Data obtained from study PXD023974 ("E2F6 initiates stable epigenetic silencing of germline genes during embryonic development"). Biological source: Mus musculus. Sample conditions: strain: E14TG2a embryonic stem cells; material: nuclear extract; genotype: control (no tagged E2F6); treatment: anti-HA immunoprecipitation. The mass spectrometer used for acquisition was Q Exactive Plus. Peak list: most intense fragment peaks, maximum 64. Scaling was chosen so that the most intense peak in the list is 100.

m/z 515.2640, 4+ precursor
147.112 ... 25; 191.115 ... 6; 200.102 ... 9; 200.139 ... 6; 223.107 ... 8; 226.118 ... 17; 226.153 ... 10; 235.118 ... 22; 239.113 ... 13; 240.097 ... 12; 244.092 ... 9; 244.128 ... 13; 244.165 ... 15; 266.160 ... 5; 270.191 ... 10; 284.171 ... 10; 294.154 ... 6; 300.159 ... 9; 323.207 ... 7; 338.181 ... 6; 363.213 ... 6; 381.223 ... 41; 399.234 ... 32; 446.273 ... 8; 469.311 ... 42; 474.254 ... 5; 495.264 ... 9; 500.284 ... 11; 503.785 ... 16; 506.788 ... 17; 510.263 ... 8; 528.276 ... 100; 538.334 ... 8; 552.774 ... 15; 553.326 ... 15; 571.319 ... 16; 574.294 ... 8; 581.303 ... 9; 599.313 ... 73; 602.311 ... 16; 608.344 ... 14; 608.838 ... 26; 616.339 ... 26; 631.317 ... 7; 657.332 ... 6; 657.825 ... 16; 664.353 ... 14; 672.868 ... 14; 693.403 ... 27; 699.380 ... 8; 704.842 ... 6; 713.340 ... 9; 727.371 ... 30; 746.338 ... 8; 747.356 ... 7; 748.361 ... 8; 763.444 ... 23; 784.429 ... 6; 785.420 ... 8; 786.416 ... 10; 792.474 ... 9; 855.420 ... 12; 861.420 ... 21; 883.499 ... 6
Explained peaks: 147.112: y1 | 469.311: y4 | 861.420: y7 | 495.264: y8++ | 552.774: y9++ | 602.311: y10++ | 270.191: b2 | 399.234: b3 | 528.276: b4 | 599.313: b5 | 300.159: b5++ | 727.371: b6 | 538.334: y5-H3PO4 | 763.444: y7-H3PO4 | 446.273: y8-H3PO4++ | 503.785: y9-H3PO4++ | 657.332: y11-H2O++ | 657.825: y11-NH3++ | 381.223: b3-H2O | 191.115: b3-H2O++ | 510.263: b4-H2O | 581.303: b5-H2O | 500.284: a4 | 571.319: a5 | 699.380: a6 | 200.102: internal-AQ | 226.118: internal-PQ | 226.153: internal-KP | 244.128: internal-DK | 323.207: internal-PPK
Proposed peptide: RLEEAQQVDKPQS[Phospho]PPKK, very high
Modifications: phosphorylation on S13 | Molecular formula: C85H145N26O31P | Monoisotopic mass: 2057.0307 Da | Backbone bonds with an ion: 11 of 16 | Protein match: Protein Jumonji (Jarid2, Q62315) | Location: 437-453 | Species: Mus musculus | Measured neutral mass: 2057.027 Da | Residues the ladder does not order: R1-L2, P11-S13, P14-K16